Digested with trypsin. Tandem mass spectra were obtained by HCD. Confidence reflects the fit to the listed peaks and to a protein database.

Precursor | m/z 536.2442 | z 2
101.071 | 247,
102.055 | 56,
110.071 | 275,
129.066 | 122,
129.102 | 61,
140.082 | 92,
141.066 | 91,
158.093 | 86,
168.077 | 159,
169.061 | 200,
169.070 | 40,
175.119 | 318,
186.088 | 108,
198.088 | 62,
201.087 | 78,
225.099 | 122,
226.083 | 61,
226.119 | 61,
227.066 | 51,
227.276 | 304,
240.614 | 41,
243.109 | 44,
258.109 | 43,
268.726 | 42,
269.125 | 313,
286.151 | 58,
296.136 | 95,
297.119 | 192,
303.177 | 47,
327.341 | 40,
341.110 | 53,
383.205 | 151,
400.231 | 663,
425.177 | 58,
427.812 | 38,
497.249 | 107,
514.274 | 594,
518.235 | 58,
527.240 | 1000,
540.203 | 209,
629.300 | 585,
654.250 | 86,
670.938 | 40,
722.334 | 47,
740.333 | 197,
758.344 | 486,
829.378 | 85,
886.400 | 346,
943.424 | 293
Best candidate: QGGAEDNPQR, probability 0.99
Elemental formula: C41H66N16O18
Explained intensity: 81%
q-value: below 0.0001
Marked peaks:
  527.24 p-H2O^2
  400.23 y3
  514.27 y4
  629.30 y5
  758.34 y6
  886.40 y8
  175.12 y1
  943.42 y9
  101.07 a1
  540.20 b6-H2O
  169.06 b2-NH3
  740.33 y6-H2O
  297.12 b4-NH3
  168.08 b2-H2O
  383.21 y3-NH3
  225.10 b3-H2O
  129.07 internal GA
  186.09 b2
  497.25 y4-NH3
  296.14 b4-H2O
  654.25 b7-H2O
  158.09 a2
  829.38 y7
  201.09 internal AE
  226.08 b3-NH3
  226.12 internal PQ
  425.18 b5-H2O
  286.15 y2-NH3
  102.06 Imm-E
  303.18 y2
  243.11 b3
  258.11 internal GAE